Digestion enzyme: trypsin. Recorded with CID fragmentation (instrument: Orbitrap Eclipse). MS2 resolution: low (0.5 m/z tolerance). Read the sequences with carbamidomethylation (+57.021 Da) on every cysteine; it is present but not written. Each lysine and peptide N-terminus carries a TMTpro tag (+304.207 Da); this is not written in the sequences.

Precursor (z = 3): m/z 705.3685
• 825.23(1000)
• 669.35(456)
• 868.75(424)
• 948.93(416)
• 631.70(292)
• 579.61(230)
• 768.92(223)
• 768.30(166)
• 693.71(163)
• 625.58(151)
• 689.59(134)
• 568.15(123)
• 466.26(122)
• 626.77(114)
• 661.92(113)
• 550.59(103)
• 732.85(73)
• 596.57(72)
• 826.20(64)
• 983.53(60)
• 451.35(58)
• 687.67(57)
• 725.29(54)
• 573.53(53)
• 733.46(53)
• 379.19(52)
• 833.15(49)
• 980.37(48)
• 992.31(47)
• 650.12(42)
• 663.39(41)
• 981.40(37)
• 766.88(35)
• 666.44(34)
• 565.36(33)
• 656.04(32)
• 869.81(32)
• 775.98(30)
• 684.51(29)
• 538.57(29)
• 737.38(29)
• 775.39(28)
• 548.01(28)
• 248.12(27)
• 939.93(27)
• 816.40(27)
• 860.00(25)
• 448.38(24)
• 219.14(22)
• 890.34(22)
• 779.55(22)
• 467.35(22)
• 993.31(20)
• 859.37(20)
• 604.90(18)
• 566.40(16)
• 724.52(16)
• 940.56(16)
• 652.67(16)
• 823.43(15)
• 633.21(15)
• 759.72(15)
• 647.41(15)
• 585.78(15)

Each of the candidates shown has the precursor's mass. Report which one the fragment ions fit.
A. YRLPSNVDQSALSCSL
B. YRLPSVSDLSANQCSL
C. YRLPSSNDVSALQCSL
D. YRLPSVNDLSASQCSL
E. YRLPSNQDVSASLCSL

A.

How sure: almost certain
Peak labels: 219.14 y2, 379.19 y3, 466.26 y4, 467.35 y4 M+1, 568.15 b7++, 625.58 b8++, 689.59 b9++, 732.85 b10++, 768.30 b11++, 825.23 b12++, 868.75 b13++, 948.93 b14++, 980.37 y9, 981.40 y9 M+1